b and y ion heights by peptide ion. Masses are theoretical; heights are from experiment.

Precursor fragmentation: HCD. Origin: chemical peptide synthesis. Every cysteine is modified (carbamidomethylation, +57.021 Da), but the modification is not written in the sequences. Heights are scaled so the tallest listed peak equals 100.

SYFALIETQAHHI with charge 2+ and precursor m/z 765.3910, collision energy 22
132.102 = 6 "y1"
251.103 = 22 "b2"
269.161 = 10 "y2"
398.171 = 41 "b3"
406.220 = 10 "y3"
469.208 = 54 "b4"
477.257 = 14 "y4"
531.291 = 7 "y9++"
566.809 = 18 "y10++"
582.292 = 54 "b5"
605.315 = 14 "y5"
640.343 = 62 "y11++"
695.376 = 17 "b6"
706.363 = 38 "y6"
835.406 = 91 "y7"
948.490 = 100 "y8"
1061.574 = 43 "y9"
1132.611 = 24 "y10"
1279.679 = 6 "y11"

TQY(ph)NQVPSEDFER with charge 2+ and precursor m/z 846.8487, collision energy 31
175.119 = 6 "y1"
230.114 = 12 "b2"
451.230 = 7 "y3"
473.143 = 9 "b3"
566.257 = 2 "y4"
587.186 = 5 "b4"
715.245 = 10 "b5"
782.332 = 5 "y6"
796.325 = 5 "y12++"
879.384 = 100 "y7"
978.453 = 20 "y8"
1106.511 = 3 "y9"
1220.554 = 7 "y10"
1463.584 = 8 "y11"

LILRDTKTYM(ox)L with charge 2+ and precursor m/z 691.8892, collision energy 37
132.102 = 8 "y1"
227.175 = 38 "b2"
279.137 = 62 "y2"
442.201 = 10 "y3"
471.293 = 45 "b8++"
496.361 = 20 "b4"
552.824 = 20 "b9++"
611.388 = 50 "b5"
626.342 = 10 "b10++"
635.347 = 35 "y10++"
712.435 = 25 "b6"
840.530 = 100 "b7"
941.578 = 38 "b8"
1104.641 = 27 "b9"

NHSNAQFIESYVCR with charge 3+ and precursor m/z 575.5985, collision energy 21
175.119 = 9 "y1"
252.109 = 3 "b2"
262.614 = 7 "b5++"
299.144 = 4 "y4++"
326.644 = 16 "b6++"
335.150 = 18 "y2"
342.660 = 4 "y5++"
400.178 = 68 "b7++"
407.182 = 7 "y6++"
434.218 = 44 "y3"
453.184 = 3 "b4"
456.720 = 35 "b8++"
463.724 = 15 "y7++"
521.241 = 54 "b9++"
524.221 = 9 "b5"
537.258 = 9 "y8++"
564.757 = 5 "b10++"
597.281 = 31 "y4"
652.280 = 54 "b6"
684.313 = 81 "y5"
799.348 = 85 "b7"
813.356 = 100 "y6"
912.432 = 16 "b8"
926.440 = 22 "y7"
1073.508 = 11 "y8"
1128.507 = 3 "b10"

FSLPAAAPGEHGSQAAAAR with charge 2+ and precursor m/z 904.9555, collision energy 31
175.119 = 5 "y1"
235.108 = 6 "b2"
246.156 = 1 "y2"
317.193 = 1 "y3"
348.192 = 1 "b3"
388.230 = 1 "y4"
434.723 = 3 "y9++"
445.245 = 1 "b4"
459.267 = 1 "y5"
499.244 = 1 "y10++"
527.755 = 2 "y11++"
576.281 = 43 "y12++"
587.326 = 4 "y6"
611.800 = 16 "y13++"
647.318 = 7 "y14++"
658.356 = 2 "b7"
674.358 = 2 "y7"
682.837 = 2 "y15++"
731.379 = 72 "y8"
787.905 = 7 "y17++"
868.438 = 14 "y9"
997.481 = 3 "y10"
1054.502 = 5 "y11"
1151.555 = 100 "y12"
1222.585 = 24 "b13"
1293.629 = 10 "y14"
1364.667 = 7 "y15"
1461.719 = 17 "y16"

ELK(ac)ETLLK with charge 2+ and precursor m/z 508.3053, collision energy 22
147.113 = 44 "y1"
243.134 = 11 "b2"
260.197 = 32 "y2"
373.281 = 17 "y3"
387.242 = 59 "y6++"
413.239 = 7 "b3"
443.784 = 9 "y7++"
474.329 = 47 "y4"
542.282 = 1 "b4"
603.371 = 100 "y5"
756.414 = 1 "b6"
773.477 = 42 "y6"
869.498 = 2 "b7"